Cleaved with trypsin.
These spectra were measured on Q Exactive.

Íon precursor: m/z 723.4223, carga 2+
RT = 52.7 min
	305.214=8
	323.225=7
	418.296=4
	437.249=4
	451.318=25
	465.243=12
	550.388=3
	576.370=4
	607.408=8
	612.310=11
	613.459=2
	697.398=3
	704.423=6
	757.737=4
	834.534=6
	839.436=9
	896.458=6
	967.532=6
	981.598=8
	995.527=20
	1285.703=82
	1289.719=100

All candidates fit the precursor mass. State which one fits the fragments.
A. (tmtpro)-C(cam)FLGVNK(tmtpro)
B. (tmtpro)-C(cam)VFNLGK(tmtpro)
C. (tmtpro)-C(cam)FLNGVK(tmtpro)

Answer: C ((tmtpro)-C(cam)FLNGVK(tmtpro)). Match counts for b and y ions: 6 for A, 4 for B and 10 for C.

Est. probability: 0.99
Ions assigned: 305.214 is whole tag, 437.249 is a1, 451.318 is y1, 465.243 is b1, 550.388 is y2, 607.408 is y3, 612.310 is b2, 697.398 is a3, 704.423 is y4-NH3, 834.534 is y5, 839.436 is b4, 896.458 is b5, 967.532 is a6, 981.598 is y6, 995.527 is b6